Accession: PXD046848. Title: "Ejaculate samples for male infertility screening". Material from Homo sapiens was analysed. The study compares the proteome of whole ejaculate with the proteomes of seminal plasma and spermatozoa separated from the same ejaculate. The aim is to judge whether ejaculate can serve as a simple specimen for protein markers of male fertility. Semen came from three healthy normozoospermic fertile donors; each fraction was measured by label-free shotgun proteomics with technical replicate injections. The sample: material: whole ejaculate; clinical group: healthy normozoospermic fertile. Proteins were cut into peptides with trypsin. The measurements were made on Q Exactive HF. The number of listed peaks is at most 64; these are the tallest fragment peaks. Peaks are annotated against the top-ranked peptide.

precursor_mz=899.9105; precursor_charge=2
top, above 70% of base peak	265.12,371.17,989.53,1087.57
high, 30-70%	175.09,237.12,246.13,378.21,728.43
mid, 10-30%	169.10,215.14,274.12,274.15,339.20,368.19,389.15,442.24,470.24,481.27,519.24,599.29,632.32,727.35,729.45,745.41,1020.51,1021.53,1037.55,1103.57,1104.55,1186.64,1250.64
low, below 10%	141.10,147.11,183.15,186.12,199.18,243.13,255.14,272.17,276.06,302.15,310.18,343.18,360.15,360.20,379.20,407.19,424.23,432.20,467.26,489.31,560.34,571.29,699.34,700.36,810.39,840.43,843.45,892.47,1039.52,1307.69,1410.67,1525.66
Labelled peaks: y2 at 272.17 | y3 at 432.20 | y4 at 519.24 | y5 at 632.32 | y6 at 745.41 | y7 at 892.47 | y8 at 989.53 | y9 at 1103.57 | y10 at 1250.64 | y11 at 1410.67 | b2 at 274.12 | b3 at 389.15 | y2-NH3 at 255.14 | a2 at 246.13
Possible sequences: {"C(cam)LDC(cam)FNPFLLSC(cam)PR": "almost certain, 99%"}
Modified residues: carbamidomethylation on C1, carbamidomethylation on C4 and carbamidomethylation on C12
Elemental formula: C78H119N21O22S3
Calculated monoisotopic mass: 1797.8001 Da
Mass error: +3.5 ppm
Matched intensity: 24%
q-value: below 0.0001
Protein: Phospholipase A1 member A (PLA1A, Q53H76)
Taxon: Homo sapiens
Precursor neutral mass: 1797.806 Da
Order not shown by the fragments: C1-L2, P13-R14